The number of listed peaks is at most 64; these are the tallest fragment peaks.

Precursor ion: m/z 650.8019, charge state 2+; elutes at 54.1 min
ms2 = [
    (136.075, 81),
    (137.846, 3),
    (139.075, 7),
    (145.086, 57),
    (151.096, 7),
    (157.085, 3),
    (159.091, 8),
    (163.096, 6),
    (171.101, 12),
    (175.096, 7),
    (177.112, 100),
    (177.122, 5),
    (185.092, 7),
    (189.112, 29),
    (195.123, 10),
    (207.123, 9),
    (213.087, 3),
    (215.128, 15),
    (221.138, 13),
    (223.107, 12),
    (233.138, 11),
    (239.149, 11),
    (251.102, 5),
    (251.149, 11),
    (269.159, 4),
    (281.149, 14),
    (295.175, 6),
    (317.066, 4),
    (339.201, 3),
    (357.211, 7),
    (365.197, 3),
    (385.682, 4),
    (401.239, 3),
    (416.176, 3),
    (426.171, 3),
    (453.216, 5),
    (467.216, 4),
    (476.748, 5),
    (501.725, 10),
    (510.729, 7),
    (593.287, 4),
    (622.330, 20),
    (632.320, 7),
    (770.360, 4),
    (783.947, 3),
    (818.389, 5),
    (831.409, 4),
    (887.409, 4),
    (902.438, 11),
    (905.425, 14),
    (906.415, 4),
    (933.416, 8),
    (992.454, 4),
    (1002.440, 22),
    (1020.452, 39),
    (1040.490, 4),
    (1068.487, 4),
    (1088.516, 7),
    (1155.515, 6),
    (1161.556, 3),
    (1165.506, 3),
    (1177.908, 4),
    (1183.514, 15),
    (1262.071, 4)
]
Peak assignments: 281.149: y2; 831.409: y7; 902.438: y8; 1088.516: y9; 593.287: y10^2; 213.087: b2; 770.360: b7; 385.682: b7^2; 933.416: b8; 467.216: b8^2; 1020.452: b9; 510.729: b9^2; 1183.514: b10; 1002.440: b9-H2O; 501.725: b9-H2O^2; 1165.506: b10-H2O; 185.092: a2; 905.425: a8; 992.454: a9; 1155.515: a10; 136.075: immonium Y; 159.091: immonium W
Possible peptides:
#1 DPWARGSYSYV, 0.99
PTMs: none
Chemical formula: C60H81N15O18
Error: +0.7 ppm
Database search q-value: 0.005
Source protein: Lysine-specific histone demethylase 1A (KDM1A, O60341)
Species: Homo sapiens
Measured neutral mass: 1299.589 Da

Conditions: The biological material was derived from Homo sapiens. W6/32 immunoprecipitation of MHC class I from CHAPS lysates, TFA elution, split onto C18 Sep-Pak with 5/20/35/50% ACN or sequential elution, C18 desalting; nanoLC (EASY-nLC 1200, C18-AQ, 44 min) on Orbitrap Exploris 480 / Q Exactive, DDA. The sample: strain: LP-1; material: cell line MHC class I immunopeptides; extract: 50% acetonitrile C18 elution. The peptides went into the measurement without being digested by a protease. Frag. method: HCD.